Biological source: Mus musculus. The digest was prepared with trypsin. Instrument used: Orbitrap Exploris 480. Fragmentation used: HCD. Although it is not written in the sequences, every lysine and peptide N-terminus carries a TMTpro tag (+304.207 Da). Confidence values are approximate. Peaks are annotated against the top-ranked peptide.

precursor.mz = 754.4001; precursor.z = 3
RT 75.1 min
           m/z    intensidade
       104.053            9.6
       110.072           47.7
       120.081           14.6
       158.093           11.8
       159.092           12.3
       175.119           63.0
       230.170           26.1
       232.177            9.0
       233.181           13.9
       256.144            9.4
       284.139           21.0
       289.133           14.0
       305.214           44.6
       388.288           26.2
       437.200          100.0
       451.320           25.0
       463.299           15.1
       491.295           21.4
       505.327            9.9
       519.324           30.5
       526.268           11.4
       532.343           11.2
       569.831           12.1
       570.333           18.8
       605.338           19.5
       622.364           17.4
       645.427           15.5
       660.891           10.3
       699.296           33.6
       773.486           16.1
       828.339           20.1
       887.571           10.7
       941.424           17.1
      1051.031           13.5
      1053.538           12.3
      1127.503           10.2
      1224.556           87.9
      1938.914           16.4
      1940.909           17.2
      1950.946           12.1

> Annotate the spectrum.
{"175.119": "y(1)", "437.200": "y(3)", "699.296": "y(5)", "828.339": "y(6)", "941.424": "y(7)", "1127.503": "y(8)", "1224.556": "y(9)", "491.295": "b(1)", "605.338": "b(2)", "519.324": "b(3)(2+)", "660.891": "b(5)(2+)", "158.093": "y(1)-17", "289.133": "y(2)-17", "463.299": "a(1)", "256.144": "internal-PW-28", "284.139": "internal-PW", "526.268": "internal-PWIE", "104.053": "imm M", "120.081": "imm F", "159.092": "imm W", "305.214": "cleaved tag"}

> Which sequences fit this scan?
WNKPWIEFDMMR
Reliability: 99%

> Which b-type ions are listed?
b1, b2, b3 and b5.